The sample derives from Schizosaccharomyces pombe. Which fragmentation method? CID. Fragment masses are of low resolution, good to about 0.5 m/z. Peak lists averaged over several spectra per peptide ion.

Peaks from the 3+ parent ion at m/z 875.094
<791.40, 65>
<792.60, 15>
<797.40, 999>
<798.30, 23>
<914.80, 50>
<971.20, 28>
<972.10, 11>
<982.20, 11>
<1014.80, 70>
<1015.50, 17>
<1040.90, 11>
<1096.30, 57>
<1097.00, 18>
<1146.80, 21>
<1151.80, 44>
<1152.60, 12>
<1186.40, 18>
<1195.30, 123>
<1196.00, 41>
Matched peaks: 797.40 = y21³⁺; 1195.30 = y21²⁺; 1014.80 = y18²⁺; 1096.30 = y19²⁺; 914.80 = y16²⁺; 971.20 = y17²⁺; 1146.80 = y20²⁺
Peptide candidates:
1. AYPTYSLDESFSFAPIRESTVSR (fairly high, 90%)
Molecular formula: C118H175N29O39
Matched intensity: 83%
Cleavages seen: 6 of 22
Protein's organism: Schizosaccharomyces pombe
Stretches of unproven order: A1-Y2, D8-R23